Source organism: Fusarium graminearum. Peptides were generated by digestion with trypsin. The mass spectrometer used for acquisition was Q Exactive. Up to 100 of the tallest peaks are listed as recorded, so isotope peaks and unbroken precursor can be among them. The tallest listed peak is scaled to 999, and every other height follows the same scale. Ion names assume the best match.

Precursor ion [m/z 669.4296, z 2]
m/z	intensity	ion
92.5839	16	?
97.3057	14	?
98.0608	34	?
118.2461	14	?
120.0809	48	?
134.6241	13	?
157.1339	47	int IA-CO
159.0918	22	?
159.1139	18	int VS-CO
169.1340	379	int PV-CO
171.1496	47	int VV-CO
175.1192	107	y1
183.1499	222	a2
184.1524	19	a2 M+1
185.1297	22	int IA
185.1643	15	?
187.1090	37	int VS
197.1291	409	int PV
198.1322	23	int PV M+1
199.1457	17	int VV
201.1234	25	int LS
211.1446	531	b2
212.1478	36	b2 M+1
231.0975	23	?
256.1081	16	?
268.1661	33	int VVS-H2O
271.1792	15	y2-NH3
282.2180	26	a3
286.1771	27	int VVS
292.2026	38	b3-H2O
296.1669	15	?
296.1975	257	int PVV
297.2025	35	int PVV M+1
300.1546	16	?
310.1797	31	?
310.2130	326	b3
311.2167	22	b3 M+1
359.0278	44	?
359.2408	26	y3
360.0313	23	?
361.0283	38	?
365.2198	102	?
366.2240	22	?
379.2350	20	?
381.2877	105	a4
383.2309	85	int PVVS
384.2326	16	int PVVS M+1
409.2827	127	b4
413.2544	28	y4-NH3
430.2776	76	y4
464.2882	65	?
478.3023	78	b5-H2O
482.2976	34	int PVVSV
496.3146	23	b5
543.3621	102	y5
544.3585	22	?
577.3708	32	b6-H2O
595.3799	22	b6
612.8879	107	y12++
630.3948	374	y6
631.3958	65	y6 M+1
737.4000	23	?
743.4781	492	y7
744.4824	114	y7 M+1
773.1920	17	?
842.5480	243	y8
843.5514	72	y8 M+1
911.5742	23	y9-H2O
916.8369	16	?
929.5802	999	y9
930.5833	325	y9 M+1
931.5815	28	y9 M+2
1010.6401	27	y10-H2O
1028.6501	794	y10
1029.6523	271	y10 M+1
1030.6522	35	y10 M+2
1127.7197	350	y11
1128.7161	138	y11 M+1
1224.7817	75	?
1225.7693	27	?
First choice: LPVVSVLSIAALR - 0.99
Mods: none
Molecular formula: C62H112N16O16
Monoisotopic mass: 1336.8442 Da
Matched intensity: 91%
From protein: Microbial-type PARG catalytic domain-containing protein (FUG_LOCUS477353, A0A2H3H0W6)
Protein positions: 215-227
Organism: Gibberella zeae